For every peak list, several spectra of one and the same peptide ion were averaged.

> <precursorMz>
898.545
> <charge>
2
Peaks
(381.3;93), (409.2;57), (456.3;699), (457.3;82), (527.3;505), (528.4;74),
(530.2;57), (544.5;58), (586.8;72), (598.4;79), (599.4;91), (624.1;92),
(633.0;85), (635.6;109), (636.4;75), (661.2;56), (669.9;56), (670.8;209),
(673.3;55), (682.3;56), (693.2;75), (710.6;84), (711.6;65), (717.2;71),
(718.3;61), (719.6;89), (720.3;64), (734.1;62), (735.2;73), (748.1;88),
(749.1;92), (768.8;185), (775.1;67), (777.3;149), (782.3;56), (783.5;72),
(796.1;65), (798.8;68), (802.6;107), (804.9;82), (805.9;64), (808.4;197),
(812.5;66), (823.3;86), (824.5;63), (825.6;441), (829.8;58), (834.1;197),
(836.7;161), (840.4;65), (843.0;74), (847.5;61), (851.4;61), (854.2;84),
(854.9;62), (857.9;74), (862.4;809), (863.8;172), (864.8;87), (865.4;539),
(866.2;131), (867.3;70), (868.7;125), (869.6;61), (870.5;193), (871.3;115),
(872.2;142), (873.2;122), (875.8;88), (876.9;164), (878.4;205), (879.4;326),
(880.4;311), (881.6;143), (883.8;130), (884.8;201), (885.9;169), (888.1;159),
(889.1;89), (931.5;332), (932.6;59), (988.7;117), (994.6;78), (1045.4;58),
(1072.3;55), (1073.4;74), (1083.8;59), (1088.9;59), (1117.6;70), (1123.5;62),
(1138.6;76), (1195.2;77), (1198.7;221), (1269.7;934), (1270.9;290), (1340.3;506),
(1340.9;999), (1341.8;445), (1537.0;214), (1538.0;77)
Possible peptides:
* [iTRAQ8plex]-SLLALQ[Deamidated]GPLAAPVLQ (firm, 99%)
Modified residues: an iTRAQ 8-plex tag on the N-terminus and deamidation on Q6; Monoisotopic mass: 1795.0762 Da; Backbone bonds with an ion: 7 of 14; Protein match: Aminomethyltransferase, mitochondrial (GDCST, O65396); Position in protein: 182-196; Organism: Arabidopsis thaliana; Order not shown by the fragments: S1-L5, P8-L9, P12-V13, L14-Q15
Fragment annotation: 456.3 (y4) | 457.3 (y4 isotope) | 527.3 (y5) | 528.4 (y5 isotope) | 598.4 (y6) | 802.6 (b5) | 808.4 (y8) | 865.4 (y9) | 866.2 (y9 isotope) | 931.5 (b6) | 932.6 (b6 isotope) | 988.7 (b7) | 994.6 (y10) | 1198.7 (b9) | 1269.7 (b10) | 1270.9 (b10 isotope) | 1340.9 (b11) | 1341.8 (b11 isotope) | 1537.0 (b13) | 1538.0 (b13 isotope)

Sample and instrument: Organism of origin: Arabidopsis thaliana. Fragmentation was done with CID. Fragment m/z values are accurate only to about 0.5.